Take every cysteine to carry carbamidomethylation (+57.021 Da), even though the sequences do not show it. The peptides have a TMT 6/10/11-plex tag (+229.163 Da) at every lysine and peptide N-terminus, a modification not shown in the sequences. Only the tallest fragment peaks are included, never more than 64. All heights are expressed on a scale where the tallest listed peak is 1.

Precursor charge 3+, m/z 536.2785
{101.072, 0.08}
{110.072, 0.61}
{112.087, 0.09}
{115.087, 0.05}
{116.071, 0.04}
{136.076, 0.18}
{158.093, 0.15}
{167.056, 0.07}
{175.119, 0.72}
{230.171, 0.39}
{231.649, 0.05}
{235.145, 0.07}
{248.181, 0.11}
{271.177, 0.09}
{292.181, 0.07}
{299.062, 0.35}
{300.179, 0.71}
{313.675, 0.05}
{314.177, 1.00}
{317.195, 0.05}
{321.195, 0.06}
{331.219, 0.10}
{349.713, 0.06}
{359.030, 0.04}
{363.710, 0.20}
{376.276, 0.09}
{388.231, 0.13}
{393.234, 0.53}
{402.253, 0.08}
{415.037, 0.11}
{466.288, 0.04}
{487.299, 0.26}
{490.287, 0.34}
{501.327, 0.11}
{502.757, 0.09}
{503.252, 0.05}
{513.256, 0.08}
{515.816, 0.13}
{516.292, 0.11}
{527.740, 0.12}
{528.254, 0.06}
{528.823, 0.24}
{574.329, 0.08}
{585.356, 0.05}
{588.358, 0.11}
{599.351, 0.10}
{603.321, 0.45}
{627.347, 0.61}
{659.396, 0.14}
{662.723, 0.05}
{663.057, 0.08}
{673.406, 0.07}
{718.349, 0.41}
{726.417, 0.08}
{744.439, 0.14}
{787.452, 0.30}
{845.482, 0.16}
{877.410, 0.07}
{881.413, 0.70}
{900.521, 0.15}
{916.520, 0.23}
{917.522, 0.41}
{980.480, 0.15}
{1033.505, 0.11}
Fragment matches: 101.072: imm Q | 110.072: imm H | 112.087: imm R-NH3 | 136.076: imm Y | 158.093: y_1-NH3 | 175.119: y_1 | 230.171: intact tag | 314.177: b_3(2+) | 317.195: y_3 | 363.710: b_4(2+) | 388.231: y_4 | 393.234: b_1 | 490.287: b_2 | 502.757: b_6(2+) | 516.292: y_5 | 599.351: a_3 | 603.321: y_6 | 627.347: b_3 | 718.349: y_7 | 726.417: b_4 | 881.413: y_8 | 980.480: y_9
Call: YPHVYDSQAAAR (prob. 0.99)
Precursor error: +2.1 ppm; Intensity explained: 57%; Bond coverage: 10 of 11; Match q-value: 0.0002; Protein: Activating signal cointegrator 1 complex subunit 3 (Ascc3, F1LPQ2); Location: 403-414; Taxon: Rattus norvegicus; Neutral mass: 1605.814 Da

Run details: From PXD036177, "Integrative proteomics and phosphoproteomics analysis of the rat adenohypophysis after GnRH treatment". The sample was prepared from Rattus norvegicus. Sample conditions: material: adenohypophysis; multiplexed conditions: negative control and GnRH (gonadorelin) treated. enzyme=trypsin. Acquisition: HCD on Q Exactive HF.